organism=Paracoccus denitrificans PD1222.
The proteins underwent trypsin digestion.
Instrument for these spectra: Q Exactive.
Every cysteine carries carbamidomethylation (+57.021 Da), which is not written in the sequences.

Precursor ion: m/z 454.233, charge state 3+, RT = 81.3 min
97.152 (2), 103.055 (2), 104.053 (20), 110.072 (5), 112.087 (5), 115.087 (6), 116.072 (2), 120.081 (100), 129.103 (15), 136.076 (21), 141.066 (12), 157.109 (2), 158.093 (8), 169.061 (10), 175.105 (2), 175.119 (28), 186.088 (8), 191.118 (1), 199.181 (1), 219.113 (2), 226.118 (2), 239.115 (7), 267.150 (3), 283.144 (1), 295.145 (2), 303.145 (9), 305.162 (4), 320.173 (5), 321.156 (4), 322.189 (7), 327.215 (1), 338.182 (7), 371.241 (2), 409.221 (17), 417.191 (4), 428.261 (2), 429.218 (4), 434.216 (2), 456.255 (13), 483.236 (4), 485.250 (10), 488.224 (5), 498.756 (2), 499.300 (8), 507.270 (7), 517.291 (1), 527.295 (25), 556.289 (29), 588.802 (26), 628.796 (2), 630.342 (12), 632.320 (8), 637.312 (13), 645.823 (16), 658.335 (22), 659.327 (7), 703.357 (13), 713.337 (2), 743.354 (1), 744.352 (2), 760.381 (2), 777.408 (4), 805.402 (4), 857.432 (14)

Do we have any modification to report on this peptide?
None.

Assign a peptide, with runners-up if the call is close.
1. RGIEAMFFAYR	99%

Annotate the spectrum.
Imm-M at 104.053; Imm-R-NH3 at 112.087; Imm-F at 120.081; Imm-Y at 136.076; y1-H2O at 157.109; y1-NH3 at 158.093; y1 at 175.119; internal FA-CO at 191.118; internal FA at 219.113; internal FF-CO at 267.150; internal FF at 295.145; y2-H2O at 320.173; y2-NH3 at 321.156; b3 at 327.215; y2 at 338.182; y3 at 409.221; a4 at 428.261; b4 at 456.255; a5 at 499.300; b5 at 527.295; y4 at 556.289; a6 at 630.342; b6 at 658.335; y5 at 703.357; a7 at 777.408; b7 at 805.402

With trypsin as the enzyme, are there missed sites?
The count is 1, after R1.

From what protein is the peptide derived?
Transcriptional regulator, MarR family (Pden_2601, A1B594), residues 25 to 35.

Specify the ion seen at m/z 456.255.
m/z 456.255 = b4; the first 4 residues (RGIE), charge 1+.

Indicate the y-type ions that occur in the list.
y1, y2, y3, y4 and y5.